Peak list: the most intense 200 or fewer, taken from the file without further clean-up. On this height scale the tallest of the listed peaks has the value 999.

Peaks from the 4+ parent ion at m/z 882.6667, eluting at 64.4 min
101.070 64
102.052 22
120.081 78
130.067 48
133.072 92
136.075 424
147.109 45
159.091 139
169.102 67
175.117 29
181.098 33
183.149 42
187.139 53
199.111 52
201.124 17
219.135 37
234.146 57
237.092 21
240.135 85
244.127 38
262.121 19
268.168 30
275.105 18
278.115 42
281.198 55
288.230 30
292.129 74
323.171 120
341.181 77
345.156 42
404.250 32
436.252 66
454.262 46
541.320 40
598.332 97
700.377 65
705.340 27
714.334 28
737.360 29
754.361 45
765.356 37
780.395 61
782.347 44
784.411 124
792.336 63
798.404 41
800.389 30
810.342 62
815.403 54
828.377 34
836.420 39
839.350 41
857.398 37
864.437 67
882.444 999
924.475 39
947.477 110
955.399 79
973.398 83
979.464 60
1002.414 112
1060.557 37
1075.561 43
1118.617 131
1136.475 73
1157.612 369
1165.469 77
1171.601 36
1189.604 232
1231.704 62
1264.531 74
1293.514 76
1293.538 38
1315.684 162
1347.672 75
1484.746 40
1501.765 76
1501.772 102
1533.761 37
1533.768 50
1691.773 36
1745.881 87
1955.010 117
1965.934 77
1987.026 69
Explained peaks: 234.146 -> y(2); 404.250 -> y(4); 541.320 -> y(5); 598.332 -> y(6); 784.411 -> y(7); 947.477 -> y(8); 1060.557 -> y(9); 1157.612 -> y(10); 1315.684 -> y(12); 1533.761 -> y(13); 1987.026 -> y(18); 1484.746 -> y(25)++; 810.342 -> b(6); 973.398 -> b(7); 1136.475 -> b(8); 1264.531 -> b(9); 815.403 -> y(14)-NH3++; 792.336 -> b(6)-H2O; 955.399 -> b(7)-H2O; 782.347 -> a(6); 240.135 -> internal PAA; 341.181 -> internal PAAT; 101.070 -> imm(Q); 136.075 -> imm(Y); 159.091 -> imm(W)
Hits:
  EEDWHLYYQYNPAATIW(diox)GTPLYWGHAVSK | 0.65
Measured neutral mass: 3526.638 Da

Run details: Protease: trypsin.